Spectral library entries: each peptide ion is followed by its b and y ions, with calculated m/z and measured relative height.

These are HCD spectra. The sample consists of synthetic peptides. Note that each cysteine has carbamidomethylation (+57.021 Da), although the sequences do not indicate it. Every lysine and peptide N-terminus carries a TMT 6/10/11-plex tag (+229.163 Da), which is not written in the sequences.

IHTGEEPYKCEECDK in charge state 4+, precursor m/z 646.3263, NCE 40
m/z 376.276 intensiteit 100.00 = y1
m/z 480.313 intensiteit 73.00 = b2
m/z 343.254 intensiteit 68.02 = b1
m/z 384.216 intensiteit 52.00 = b5^2
m/z 843.915 intensiteit 46.00 = y9^2
m/z 240.660 intensiteit 40.99 = b2^2
m/z 651.333 intensiteit 38.99 = y3
m/z 319.695 intensiteit 35.01 = b4^2
m/z 767.425 intensiteit 33.01 = b5
m/z 491.303 intensiteit 32.01 = y2
m/z 713.857 intensiteit 29.00 = y7^2
m/z 291.184 intensiteit 27.00 = b3^2
m/z 795.389 intensiteit 26.00 = y8^2
m/z 448.737 intensiteit 25.00 = b6^2
m/z 780.376 intensiteit 23.00 = y4
m/z 896.468 intensiteit 18.99 = b6
m/z 638.382 intensiteit 17.00 = b4
m/z 909.419 intensiteit 15.00 = y5
m/z 1069.449 intensiteit 14.00 = y6
m/z 497.264 intensiteit 11.00 = b7^2
m/z 581.361 intensiteit 10.00 = b3
m/z 837.440 intensiteit 7.00 = b10^2
m/z 908.437 intensiteit 7.00 = y10^2

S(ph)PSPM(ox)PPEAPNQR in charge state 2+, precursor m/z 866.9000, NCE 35
m/z 397.169 intensiteit 100.00 = b1
m/z 908.458 intensiteit 64.99 = y8
m/z 585.310 intensiteit 64.01 = y5
m/z 514.273 intensiteit 26.00 = y4
m/z 454.733 intensiteit 24.00 = y8^2
m/z 1336.631 intensiteit 22.00 = y12
m/z 175.119 intensiteit 18.99 = y1
m/z 1152.547 intensiteit 13.00 = y10
m/z 811.406 intensiteit 11.00 = y7
m/z 576.777 intensiteit 8.00 = y10^2
m/z 825.342 intensiteit 8.00 = b5
m/z 303.178 intensiteit 6.00 = y2
m/z 581.253 intensiteit 4.00 = b3
m/z 714.353 intensiteit 3.00 = y6
m/z 406.206 intensiteit 2.00 = y7^2
m/z 668.819 intensiteit 2.00 = y12^2
m/z 1055.494 intensiteit 2.00 = y9
m/z 1148.490 intensiteit 2.00 = b8

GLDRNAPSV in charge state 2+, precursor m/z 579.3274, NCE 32
m/z 302.171 intensiteit 100.00 = y3
m/z 515.303 intensiteit 63.62 = b3
m/z 393.227 intensiteit 45.46 = b5^2
m/z 428.746 intensiteit 45.46 = b6^2
m/z 520.788 intensiteit 45.46 = b8^2
m/z 643.352 intensiteit 45.46 = y6
m/z 336.206 intensiteit 27.27 = b4^2
m/z 477.272 intensiteit 18.18 = b7^2

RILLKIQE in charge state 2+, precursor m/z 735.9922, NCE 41
m/z 386.271 intensiteit 100.00 = b1
m/z 541.894 intensiteit 70.02 = b5^2
m/z 725.523 intensiteit 66.99 = b4
m/z 746.461 intensiteit 34.01 = y4
m/z 598.436 intensiteit 30.00 = b6^2
m/z 662.466 intensiteit 29.00 = b7^2
m/z 972.629 intensiteit 26.00 = y6
m/z 612.439 intensiteit 25.00 = b3
m/z 1085.713 intensiteit 23.00 = y7
m/z 499.355 intensiteit 22.00 = b2
m/z 859.545 intensiteit 21.00 = y5
m/z 148.060 intensiteit 7.00 = y1
m/z 276.119 intensiteit 5.00 = y2
m/z 389.203 intensiteit 4.00 = y3

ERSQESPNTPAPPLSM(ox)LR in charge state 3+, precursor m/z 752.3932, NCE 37
m/z 579.291 intensiteit 100.00 = b8^2
m/z 629.815 intensiteit 67.04 = b9^2
m/z 415.234 intensiteit 64.89 = y7^2
m/z 713.860 intensiteit 52.15 = b11^2
m/z 732.407 intensiteit 36.18 = y6
m/z 829.460 intensiteit 36.18 = y7
m/z 473.743 intensiteit 35.11 = b6^2
m/z 430.227 intensiteit 28.74 = b5^2
m/z 997.550 intensiteit 25.54 = y9
m/z 175.119 intensiteit 21.28 = y1
m/z 946.479 intensiteit 20.21 = b6
m/z 366.707 intensiteit 19.15 = y6^2
m/z 522.270 intensiteit 19.15 = y4
m/z 678.341 intensiteit 19.15 = b10^2
m/z 1157.575 intensiteit 18.09 = b8
m/z 859.447 intensiteit 17.02 = b5
m/z 1258.623 intensiteit 10.64 = b9
m/z 900.497 intensiteit 9.58 = y8
m/z 1426.712 intensiteit 8.51 = b11
m/z 635.354 intensiteit 7.45 = y5
m/z 288.203 intensiteit 6.38 = y2
m/z 359.213 intensiteit 5.32 = b1
m/z 365.706 intensiteit 5.32 = b4^2
m/z 655.350 intensiteit 5.32 = y12^2
m/z 730.405 intensiteit 5.32 = b4
m/z 515.314 intensiteit 4.25 = b2
m/z 258.161 intensiteit 3.19 = b2^2
m/z 301.677 intensiteit 3.19 = b3^2
m/z 499.279 intensiteit 3.19 = y9^2
m/z 602.346 intensiteit 3.19 = b3
m/z 762.386 intensiteit 3.19 = b12^2
m/z 1212.641 intensiteit 3.19 = y11
m/z 763.388 intensiteit 2.13 = y14^2
m/z 1043.532 intensiteit 2.13 = b7
m/z 1098.598 intensiteit 2.13 = y10
m/z 1355.675 intensiteit 2.13 = b10
m/z 435.238 intensiteit 1.06 = y3
m/z 810.913 intensiteit 1.06 = b13^2
m/z 867.455 intensiteit 1.06 = b14^2
m/z 910.971 intensiteit 1.06 = b15^2

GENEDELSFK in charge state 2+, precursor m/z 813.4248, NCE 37
m/z 774.347 intensiteit 100.00 = b5
m/z 903.389 intensiteit 74.02 = b6
m/z 376.276 intensiteit 56.01 = y1
m/z 610.376 intensiteit 50.00 = y3
m/z 523.344 intensiteit 36.01 = y2
m/z 852.503 intensiteit 33.01 = y5
m/z 1016.473 intensiteit 33.01 = b7
m/z 416.234 intensiteit 31.01 = b2
m/z 723.460 intensiteit 25.00 = y4
m/z 659.320 intensiteit 23.00 = b4
m/z 530.277 intensiteit 22.00 = b3
m/z 1103.505 intensiteit 22.00 = b8
m/z 287.192 intensiteit 21.00 = b1
m/z 967.530 intensiteit 13.00 = y6
m/z 1210.615 intensiteit 9.00 = y8
m/z 1250.574 intensiteit 9.00 = b9
m/z 1096.572 intensiteit 6.00 = y7
m/z 1339.658 intensiteit 3.00 = y9

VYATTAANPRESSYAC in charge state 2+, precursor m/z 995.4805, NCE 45
m/z 329.239 intensiteit 100.00 = b1
m/z 492.302 intensiteit 49.00 = b2
m/z 179.048 intensiteit 28.00 = y1
m/z 563.339 intensiteit 28.00 = b3
m/z 664.387 intensiteit 18.01 = b4
m/z 250.086 intensiteit 17.00 = y2
m/z 765.434 intensiteit 17.00 = b5
m/z 836.472 intensiteit 15.00 = b6
m/z 907.509 intensiteit 11.00 = b7
m/z 969.409 intensiteit 10.00 = y8
m/z 1021.552 intensiteit 7.00 = b8
m/z 413.149 intensiteit 2.00 = y3
m/z 1225.527 intensiteit 2.00 = y11
m/z 1326.574 intensiteit 1.00 = y12

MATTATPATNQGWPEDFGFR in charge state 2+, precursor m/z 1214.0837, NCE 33
m/z 526.277 intensiteit 100.00 = y4
m/z 806.428 intensiteit 82.13 = b6
m/z 705.380 intensiteit 50.00 = b5
m/z 867.400 intensiteit 42.85 = y7
m/z 361.211 intensiteit 39.28 = b1
m/z 432.248 intensiteit 35.72 = b2
m/z 634.343 intensiteit 32.15 = b4
m/z 533.295 intensiteit 28.56 = b3
m/z 1621.739 intensiteit 25.00 = y14
m/z 641.304 intensiteit 14.28 = y5
m/z 175.119 intensiteit 10.71 = y1
m/z 1110.500 intensiteit 10.71 = y9
m/z 379.209 intensiteit 7.14 = y3
m/z 974.518 intensiteit 7.14 = b8
m/z 1075.566 intensiteit 7.14 = b9
m/z 1722.787 intensiteit 7.14 = y15
m/z 1053.479 intensiteit 3.57 = y8
m/z 1189.608 intensiteit 3.57 = b10
m/z 1238.559 intensiteit 3.57 = y10
m/z 1317.667 intensiteit 3.57 = b11
m/z 1352.602 intensiteit 3.57 = y11
m/z 1374.688 intensiteit 3.57 = b12
m/z 1453.650 intensiteit 3.57 = y12
m/z 1560.768 intensiteit 3.57 = b13

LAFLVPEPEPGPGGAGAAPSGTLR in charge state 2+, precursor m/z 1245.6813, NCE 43
m/z 561.360 intensiteit 100.00 = b3
m/z 414.291 intensiteit 73.00 = b2
m/z 674.444 intensiteit 49.00 = b4
m/z 343.254 intensiteit 39.99 = b1
m/z 1265.660 intensiteit 18.01 = y15
m/z 773.512 intensiteit 10.00 = b5
m/z 630.357 intensiteit 9.00 = y6
m/z 175.119 intensiteit 7.00 = y1
m/z 1491.755 intensiteit 7.00 = y17
m/z 701.394 intensiteit 4.00 = y7
m/z 829.453 intensiteit 4.00 = y9
m/z 1717.850 intensiteit 4.00 = y19
m/z 1111.585 intensiteit 3.00 = y13
m/z 288.203 intensiteit 2.00 = y2
m/z 446.272 intensiteit 2.00 = y4
m/z 633.333 intensiteit 2.00 = y15^2
m/z 772.431 intensiteit 2.00 = y8
m/z 900.490 intensiteit 2.00 = y10
m/z 957.511 intensiteit 2.00 = y11
m/z 1014.533 intensiteit 2.00 = y12
m/z 1168.607 intensiteit 2.00 = y14

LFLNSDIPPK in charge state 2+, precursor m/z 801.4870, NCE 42
m/z 376.276 intensiteit 100.00 = y1
m/z 343.254 intensiteit 81.01 = b1
m/z 570.381 intensiteit 75.00 = y3
m/z 473.328 intensiteit 50.98 = y2
m/z 490.323 intensiteit 50.00 = b2
m/z 919.509 intensiteit 45.00 = b6
m/z 603.407 intensiteit 14.00 = b3
m/z 717.450 intensiteit 9.00 = b4
m/z 683.465 intensiteit 6.00 = y4
m/z 804.482 intensiteit 3.00 = b5
m/z 1032.593 intensiteit 3.00 = b7
m/z 885.524 intensiteit 1.00 = y6